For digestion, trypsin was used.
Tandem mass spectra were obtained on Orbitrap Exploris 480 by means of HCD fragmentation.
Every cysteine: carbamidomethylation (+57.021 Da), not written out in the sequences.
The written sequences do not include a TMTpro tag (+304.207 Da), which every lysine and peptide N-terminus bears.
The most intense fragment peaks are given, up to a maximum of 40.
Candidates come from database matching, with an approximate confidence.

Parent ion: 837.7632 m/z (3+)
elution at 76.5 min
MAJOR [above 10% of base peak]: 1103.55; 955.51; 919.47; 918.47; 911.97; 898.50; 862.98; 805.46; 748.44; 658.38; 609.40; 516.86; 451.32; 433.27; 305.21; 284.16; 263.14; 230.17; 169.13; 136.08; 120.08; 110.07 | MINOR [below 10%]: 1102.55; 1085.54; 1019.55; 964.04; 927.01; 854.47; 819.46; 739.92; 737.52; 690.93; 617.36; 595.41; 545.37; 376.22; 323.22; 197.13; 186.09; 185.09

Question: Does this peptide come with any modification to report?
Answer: Yes. Mods: phosphorylation on S3.

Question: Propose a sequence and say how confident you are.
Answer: KLS[+79.9663]LGQYDNDAGGQLPF
Probability correct: 0.99
Alternatives: none found

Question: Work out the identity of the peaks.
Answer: 120.08 immonium F; 136.08 immonium Y; 186.09 internal GQ; 263.14 y2; 305.21 whole tag; 376.22 y3; 516.86 b4-H3PO4++; 545.37 b5-H3PO4++; 609.40 b6-H3PO4++; 658.38 b6++; 690.93 b7-H3PO4++; 737.52 b1; 739.92 b7++; 748.44 b8-H3PO4++; 805.46 b9-H3PO4++; 862.98 b10-H3PO4++; 898.50 b11-H3PO4++; 911.97 b10++; 927.01 b12-H3PO4++; 955.51 b13-H3PO4++; 1019.55 b14-H3PO4++

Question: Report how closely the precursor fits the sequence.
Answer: The calculated m/z equals 837.7641; accordingly, the error equals -1.0 ppm.